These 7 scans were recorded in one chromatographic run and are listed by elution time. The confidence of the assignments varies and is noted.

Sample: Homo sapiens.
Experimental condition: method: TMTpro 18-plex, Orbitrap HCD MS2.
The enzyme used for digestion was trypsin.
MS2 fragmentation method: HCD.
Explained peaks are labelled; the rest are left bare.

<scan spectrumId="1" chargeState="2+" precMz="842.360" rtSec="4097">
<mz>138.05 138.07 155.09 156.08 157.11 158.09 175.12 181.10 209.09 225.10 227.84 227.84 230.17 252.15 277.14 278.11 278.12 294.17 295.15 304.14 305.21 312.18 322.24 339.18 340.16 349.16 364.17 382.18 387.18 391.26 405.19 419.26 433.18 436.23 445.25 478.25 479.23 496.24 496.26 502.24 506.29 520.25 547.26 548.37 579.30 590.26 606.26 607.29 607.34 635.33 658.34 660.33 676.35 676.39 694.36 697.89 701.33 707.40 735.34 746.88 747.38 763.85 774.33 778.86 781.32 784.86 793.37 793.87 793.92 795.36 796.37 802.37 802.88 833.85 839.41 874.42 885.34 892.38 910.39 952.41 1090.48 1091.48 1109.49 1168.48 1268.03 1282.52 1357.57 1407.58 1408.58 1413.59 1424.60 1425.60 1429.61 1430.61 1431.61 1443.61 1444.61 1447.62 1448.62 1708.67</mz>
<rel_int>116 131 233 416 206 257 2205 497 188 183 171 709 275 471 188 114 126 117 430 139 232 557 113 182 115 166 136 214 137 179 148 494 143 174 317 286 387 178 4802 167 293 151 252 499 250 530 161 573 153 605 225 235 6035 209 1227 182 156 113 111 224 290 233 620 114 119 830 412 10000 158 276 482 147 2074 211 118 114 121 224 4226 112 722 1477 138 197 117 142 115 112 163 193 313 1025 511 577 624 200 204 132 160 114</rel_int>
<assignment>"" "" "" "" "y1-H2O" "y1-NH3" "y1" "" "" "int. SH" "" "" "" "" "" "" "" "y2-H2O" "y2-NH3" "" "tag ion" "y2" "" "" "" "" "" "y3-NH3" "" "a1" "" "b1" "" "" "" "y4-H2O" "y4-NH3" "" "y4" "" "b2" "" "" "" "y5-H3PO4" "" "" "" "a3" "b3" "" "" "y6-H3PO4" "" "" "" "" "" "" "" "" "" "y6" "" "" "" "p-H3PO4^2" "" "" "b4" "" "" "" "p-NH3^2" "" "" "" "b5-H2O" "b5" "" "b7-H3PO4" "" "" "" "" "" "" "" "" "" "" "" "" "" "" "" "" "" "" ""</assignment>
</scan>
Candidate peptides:
- (+304.21)-NSEC(+57.02)DPT(+79.97)PSHR: 0.99
Calculated mass: 1682.7044 Da; Explained intensity: 43%; Species: Homo sapiens

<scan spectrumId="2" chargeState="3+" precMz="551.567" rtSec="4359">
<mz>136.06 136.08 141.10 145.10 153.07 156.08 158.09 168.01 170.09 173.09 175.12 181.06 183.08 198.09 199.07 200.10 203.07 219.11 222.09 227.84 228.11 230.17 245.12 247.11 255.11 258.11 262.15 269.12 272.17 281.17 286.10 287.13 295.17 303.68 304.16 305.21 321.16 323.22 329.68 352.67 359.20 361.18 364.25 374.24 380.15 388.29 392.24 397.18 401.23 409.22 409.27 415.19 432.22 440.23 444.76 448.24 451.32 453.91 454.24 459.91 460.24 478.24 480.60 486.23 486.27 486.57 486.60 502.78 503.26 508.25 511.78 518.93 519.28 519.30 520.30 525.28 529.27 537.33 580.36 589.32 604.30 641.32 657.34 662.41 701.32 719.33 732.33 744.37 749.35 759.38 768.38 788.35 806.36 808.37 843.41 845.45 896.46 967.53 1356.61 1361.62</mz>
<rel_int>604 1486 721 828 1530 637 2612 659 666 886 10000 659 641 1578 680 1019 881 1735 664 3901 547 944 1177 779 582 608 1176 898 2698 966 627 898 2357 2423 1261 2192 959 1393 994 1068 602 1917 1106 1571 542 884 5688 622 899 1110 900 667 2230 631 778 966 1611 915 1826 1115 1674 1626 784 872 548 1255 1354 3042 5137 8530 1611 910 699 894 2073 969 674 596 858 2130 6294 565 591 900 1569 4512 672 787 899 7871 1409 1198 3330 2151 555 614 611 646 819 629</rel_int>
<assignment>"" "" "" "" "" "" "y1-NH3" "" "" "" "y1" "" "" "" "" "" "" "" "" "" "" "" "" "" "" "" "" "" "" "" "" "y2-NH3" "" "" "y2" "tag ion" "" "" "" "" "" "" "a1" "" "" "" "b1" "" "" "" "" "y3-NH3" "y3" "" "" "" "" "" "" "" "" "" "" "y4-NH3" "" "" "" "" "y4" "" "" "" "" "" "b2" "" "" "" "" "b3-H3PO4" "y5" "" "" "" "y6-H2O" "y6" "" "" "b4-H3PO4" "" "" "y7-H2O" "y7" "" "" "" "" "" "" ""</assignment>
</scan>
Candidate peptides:
- (+304.21)-SQS(+79.97)C(+57.02)SDTAQER: 0.99
Calculated mass: 1651.6834 Da; Explained intensity: 35%; Species: Homo sapiens

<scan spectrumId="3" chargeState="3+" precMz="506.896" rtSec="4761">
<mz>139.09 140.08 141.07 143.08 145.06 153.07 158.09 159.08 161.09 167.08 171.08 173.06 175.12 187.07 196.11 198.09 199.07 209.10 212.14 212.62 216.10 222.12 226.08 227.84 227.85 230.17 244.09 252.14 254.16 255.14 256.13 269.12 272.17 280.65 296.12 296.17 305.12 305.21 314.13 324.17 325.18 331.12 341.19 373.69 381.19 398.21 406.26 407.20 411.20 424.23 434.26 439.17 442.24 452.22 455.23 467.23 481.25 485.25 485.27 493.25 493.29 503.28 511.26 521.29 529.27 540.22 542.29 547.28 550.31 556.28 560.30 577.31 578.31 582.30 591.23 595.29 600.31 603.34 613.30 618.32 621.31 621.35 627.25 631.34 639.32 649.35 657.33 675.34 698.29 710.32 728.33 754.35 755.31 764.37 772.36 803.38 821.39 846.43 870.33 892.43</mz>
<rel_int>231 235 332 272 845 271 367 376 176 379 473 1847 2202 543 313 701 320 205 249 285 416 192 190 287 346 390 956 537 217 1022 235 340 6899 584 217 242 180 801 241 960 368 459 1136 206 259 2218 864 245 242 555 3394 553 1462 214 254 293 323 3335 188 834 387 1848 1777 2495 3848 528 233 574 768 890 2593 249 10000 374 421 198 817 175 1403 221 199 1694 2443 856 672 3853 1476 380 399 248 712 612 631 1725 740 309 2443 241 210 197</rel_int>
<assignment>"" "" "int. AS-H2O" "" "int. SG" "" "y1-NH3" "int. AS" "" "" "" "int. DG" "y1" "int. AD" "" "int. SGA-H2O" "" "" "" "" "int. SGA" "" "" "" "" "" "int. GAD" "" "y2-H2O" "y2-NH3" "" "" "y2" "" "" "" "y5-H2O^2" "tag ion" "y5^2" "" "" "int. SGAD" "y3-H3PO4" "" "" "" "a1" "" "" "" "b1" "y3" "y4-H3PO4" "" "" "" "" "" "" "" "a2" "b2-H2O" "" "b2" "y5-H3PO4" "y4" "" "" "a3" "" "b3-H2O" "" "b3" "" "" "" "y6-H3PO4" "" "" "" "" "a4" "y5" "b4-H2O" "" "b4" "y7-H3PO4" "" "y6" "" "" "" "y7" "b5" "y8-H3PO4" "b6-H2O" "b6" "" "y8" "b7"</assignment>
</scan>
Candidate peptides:
- (+304.21)-ESGADGASTS(+79.97)PR: 0.99
Calculated mass: 1517.6684 Da; Explained intensity: 71%; Species: Homo sapiens

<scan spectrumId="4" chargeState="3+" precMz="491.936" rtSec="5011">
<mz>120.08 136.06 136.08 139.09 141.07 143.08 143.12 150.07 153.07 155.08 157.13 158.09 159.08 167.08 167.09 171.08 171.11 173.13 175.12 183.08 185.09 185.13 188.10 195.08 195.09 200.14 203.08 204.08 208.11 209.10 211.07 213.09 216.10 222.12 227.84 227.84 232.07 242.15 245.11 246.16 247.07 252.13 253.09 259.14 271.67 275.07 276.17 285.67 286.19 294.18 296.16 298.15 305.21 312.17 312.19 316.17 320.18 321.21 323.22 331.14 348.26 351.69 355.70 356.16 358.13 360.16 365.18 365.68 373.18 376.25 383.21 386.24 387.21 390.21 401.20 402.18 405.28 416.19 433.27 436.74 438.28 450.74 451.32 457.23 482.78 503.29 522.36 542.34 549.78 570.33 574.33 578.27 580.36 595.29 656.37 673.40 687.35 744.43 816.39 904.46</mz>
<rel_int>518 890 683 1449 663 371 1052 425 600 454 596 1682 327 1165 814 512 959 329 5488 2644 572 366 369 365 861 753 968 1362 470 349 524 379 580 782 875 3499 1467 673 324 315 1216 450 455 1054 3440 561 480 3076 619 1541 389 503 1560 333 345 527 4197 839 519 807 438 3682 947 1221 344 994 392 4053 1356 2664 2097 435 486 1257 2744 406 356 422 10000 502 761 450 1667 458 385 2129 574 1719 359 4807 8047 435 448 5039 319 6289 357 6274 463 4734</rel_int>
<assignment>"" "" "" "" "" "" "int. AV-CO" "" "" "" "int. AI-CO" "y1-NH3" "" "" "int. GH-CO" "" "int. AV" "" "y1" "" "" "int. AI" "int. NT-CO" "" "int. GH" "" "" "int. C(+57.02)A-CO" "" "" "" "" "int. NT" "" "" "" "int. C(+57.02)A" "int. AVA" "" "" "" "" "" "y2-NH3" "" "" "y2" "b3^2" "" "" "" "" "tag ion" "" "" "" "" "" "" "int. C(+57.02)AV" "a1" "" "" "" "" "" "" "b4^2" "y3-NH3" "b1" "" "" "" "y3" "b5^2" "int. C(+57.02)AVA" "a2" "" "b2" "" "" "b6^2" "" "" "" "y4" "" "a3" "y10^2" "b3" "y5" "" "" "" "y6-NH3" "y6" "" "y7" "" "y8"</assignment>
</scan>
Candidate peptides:
- (+304.21)-AGHC(+57.02)AVAINTR: 0.99
Calculated mass: 1472.7843 Da; Explained intensity: 58%; Species: Homo sapiens

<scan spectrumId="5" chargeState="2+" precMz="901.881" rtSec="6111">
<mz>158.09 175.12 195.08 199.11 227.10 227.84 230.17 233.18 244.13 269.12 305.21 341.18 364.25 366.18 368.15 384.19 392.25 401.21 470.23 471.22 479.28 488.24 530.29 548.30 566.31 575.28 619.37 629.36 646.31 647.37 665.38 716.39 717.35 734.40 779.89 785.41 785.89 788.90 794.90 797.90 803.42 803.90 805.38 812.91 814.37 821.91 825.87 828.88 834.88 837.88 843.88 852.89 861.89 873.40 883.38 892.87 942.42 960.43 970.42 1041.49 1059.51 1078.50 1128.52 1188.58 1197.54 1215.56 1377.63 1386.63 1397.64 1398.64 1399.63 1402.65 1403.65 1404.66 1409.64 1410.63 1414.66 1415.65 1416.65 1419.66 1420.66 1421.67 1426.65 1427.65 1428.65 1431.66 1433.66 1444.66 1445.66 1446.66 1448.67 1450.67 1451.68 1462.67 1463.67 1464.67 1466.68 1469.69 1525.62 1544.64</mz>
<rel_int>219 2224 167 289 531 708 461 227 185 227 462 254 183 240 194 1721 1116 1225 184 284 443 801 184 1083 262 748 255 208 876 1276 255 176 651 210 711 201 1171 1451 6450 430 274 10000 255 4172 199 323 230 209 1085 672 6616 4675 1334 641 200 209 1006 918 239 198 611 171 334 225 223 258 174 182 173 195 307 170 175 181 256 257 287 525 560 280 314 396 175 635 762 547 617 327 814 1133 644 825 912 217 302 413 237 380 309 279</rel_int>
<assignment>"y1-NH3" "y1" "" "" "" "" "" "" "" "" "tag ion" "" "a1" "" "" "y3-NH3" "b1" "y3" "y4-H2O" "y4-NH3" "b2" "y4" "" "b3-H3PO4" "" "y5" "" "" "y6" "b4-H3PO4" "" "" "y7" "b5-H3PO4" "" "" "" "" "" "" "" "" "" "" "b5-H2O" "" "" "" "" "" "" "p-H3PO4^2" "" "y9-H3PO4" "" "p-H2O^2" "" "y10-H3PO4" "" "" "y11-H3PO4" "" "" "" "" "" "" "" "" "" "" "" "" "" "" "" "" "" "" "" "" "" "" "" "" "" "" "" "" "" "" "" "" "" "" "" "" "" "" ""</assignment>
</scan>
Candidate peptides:
- (+304.21)-SSS(+79.97)VSSS(+79.97)AASSPER: 0.45
- (+304.21)-SSS(+79.97)VSS(+79.97)SAASSPER: 0.40
Species: Homo sapiens

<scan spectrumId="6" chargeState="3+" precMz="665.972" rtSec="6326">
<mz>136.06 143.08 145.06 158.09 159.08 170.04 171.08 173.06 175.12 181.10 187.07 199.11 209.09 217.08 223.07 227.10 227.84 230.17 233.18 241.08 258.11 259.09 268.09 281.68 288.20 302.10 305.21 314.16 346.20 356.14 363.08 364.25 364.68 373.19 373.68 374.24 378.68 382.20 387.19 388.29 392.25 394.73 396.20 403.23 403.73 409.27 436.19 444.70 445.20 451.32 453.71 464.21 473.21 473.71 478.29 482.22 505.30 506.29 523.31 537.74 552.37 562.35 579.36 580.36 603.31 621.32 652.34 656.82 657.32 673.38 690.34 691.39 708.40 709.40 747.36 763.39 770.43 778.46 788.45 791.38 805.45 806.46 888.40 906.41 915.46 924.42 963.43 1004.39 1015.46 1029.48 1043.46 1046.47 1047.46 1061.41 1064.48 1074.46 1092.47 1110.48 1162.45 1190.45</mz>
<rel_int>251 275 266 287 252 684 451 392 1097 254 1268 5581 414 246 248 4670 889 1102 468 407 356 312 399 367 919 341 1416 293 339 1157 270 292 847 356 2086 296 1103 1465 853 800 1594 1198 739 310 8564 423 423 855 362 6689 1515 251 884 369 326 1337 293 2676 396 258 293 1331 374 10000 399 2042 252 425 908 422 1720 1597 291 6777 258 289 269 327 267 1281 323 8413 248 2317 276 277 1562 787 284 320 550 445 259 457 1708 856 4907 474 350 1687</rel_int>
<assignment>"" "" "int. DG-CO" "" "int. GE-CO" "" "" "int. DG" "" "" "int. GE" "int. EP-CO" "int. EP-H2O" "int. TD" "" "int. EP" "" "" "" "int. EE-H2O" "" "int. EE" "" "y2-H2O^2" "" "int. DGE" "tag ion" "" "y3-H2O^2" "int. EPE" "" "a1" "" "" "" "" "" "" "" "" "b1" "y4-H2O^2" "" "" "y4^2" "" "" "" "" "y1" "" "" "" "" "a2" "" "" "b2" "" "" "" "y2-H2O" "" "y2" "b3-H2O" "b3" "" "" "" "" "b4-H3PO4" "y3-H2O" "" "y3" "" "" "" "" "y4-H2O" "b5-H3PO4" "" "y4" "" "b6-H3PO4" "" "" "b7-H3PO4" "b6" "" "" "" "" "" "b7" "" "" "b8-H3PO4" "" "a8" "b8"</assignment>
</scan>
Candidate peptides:
- (+304.21)-SNDS(+79.97)TDGEPEEK(+304.21): 0.85
- (+304.21)-SNDST(+79.97)DGEPEEK(+304.21): 0.15
Calculated mass: 1994.8967 Da; Explained intensity: 71%; Species: Homo sapiens

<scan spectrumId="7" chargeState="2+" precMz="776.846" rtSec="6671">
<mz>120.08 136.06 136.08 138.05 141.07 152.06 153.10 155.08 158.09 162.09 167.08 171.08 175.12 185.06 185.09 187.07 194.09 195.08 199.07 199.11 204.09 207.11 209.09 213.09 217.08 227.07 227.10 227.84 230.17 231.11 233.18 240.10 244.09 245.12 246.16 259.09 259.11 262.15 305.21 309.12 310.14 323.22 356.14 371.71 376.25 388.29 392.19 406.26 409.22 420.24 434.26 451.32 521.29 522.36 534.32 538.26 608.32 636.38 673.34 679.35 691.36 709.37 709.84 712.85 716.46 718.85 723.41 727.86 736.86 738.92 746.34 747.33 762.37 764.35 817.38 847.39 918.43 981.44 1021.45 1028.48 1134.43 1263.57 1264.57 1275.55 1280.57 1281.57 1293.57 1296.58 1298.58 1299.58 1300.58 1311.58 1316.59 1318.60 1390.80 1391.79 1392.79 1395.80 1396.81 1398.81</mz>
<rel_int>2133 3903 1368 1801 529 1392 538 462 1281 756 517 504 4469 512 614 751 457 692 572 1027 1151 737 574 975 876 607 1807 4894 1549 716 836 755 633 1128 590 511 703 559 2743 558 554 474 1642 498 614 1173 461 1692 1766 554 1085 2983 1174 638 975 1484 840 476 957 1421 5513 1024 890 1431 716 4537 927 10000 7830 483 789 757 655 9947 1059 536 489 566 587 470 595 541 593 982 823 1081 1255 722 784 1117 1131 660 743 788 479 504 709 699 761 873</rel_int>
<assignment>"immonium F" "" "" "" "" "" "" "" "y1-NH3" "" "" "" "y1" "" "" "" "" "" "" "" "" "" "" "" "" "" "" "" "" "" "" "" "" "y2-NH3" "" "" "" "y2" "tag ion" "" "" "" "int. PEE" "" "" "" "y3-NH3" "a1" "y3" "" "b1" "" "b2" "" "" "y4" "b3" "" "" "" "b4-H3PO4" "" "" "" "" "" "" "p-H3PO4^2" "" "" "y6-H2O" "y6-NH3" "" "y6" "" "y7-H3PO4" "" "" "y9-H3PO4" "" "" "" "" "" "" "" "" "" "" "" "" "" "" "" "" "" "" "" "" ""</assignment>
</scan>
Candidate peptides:
- (+304.21)-ESST(+79.97)PEEFSR: 0.98
Calculated mass: 1551.6779 Da; Explained intensity: 38%; Species: Homo sapiens